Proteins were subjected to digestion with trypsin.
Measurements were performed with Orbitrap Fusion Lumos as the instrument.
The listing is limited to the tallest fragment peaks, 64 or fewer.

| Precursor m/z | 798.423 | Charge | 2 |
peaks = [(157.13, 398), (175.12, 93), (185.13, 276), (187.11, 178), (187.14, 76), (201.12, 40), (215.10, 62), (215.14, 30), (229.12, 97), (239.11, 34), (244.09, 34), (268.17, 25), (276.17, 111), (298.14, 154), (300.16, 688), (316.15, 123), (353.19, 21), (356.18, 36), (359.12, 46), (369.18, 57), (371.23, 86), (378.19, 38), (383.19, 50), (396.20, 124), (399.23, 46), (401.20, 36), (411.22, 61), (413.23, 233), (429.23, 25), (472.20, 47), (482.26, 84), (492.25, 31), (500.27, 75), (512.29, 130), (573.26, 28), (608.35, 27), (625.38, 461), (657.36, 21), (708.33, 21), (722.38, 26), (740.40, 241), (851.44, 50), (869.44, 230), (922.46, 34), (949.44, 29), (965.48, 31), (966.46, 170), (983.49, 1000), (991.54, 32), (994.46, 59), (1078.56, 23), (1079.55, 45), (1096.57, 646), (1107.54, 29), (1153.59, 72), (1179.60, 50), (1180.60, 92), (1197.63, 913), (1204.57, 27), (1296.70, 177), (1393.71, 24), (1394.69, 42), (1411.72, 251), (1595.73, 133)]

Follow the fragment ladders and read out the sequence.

Precursor m/z = 798.423, charge = 2+, neutral mass = 1594.831 Da.

In the y series, reading runs from the C-terminus and begins at water plus a proton (19.018):
y1 175.12: +156.10 = R
y2 276.17: +101.05 = T
y3 413.23: +137.06 = H
y4 512.29: +99.06 = V
y5 625.38: +113.09 = L/I
y6 740.40: +115.02 = D
y7 869.44: +129.04 = E
y8 983.49: +114.05 = N
y9 1096.57: +113.08 = L/I
y10 1197.63: +101.06 = T
y11 1296.70: +99.07 = V
y12 1411.72: +115.02 = D
Beyond the last y ion, up to the whole peptide (MH+): 184.12 = a gap consistent with A + L/I

b ions, from the N-terminus, starting at a proton (1.007):
b2 185.13: +184.12 = a gap consistent with A + L/I
b3 300.16: +115.03 = D
b4 399.23: +99.07 = V
b5 500.27: +101.04 = T

From these steps alone: [gap 184.12]DVTLNEDLVHTR. Any L could be I.

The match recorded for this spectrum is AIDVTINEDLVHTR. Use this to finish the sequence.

The gap of 184.12 is AI, calculated 184.121.
Total: 1594.831 Da calculated, 1594.831 Da from the precursor.

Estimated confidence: almost certain
Fragment assignments:
| m/z | ion |
|---|---|
| 175.12 | y1 |
| 276.17 | y2 |
| 413.23 | y3 |
| 512.29 | y4 |
| 625.38 | y5 |
| 740.40 | y6 |
| 869.44 | y7 |
| 983.49 | y8 |
| 492.25 | y8 2+ |
| 1096.57 | y9 |
| 1197.63 | y10 |
| 1296.70 | y11 |
| 1411.72 | y12 |
| 185.13 | b2 |
| 300.16 | b3 |
| 399.23 | b4 |
| 500.27 | b5 |
| 396.20 | y3-NH3 |
| 608.35 | y5-NH3 |
| 851.44 | y7-H2O |
| 965.48 | y8-H2O |
| 966.46 | y8-NH3 |
| 1078.56 | y9-H2O |
| 1079.55 | y9-NH3 |
| 1179.60 | y10-H2O |
| 1180.60 | y10-NH3 |
| 1393.71 | y12-H2O |
| 1394.69 | y12-NH3 |
| 482.26 | b5-H2O |
| 157.13 | a2 |
| 371.23 | a4 |
| 187.11 | internal DV-CO |
| 187.14 | internal TI-CO |
| 201.12 | internal VT |
| 215.10 | internal DV |
| 215.14 | internal TI |
| 229.12 | internal ID |
| 239.11 | internal HT |
| 244.09 | internal NE |
| 298.14 | internal DVT-H2O |
| 316.15 | internal DVT |
| 359.12 | internal NED |
| 429.23 | internal IDVT |
| 472.20 | internal INED |